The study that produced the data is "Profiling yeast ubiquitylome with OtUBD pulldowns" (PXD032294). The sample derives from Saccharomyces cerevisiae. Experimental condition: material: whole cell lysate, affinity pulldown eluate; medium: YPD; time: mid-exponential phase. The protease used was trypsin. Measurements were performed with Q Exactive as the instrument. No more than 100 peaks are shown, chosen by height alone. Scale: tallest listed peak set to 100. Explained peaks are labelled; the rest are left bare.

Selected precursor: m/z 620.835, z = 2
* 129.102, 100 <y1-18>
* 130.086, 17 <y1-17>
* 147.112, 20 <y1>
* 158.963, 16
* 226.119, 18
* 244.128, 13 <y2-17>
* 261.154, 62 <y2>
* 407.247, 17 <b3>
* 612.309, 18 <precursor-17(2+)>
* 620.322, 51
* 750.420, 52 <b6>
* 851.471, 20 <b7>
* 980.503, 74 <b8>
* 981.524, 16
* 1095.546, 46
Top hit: RIHTLETENK
Confidence: near certain, 99%
Mods: none; Intensity explained: 73%; From protein: Transcriptional activator of sulfur metabolism MET4 (MET4, P32389); Residues: 631-640; Protein's organism: Saccharomyces cerevisiae; Measured neutral mass: 1239.655 Da; Residues whose order the peaks leave open: R1-H3, T4-E6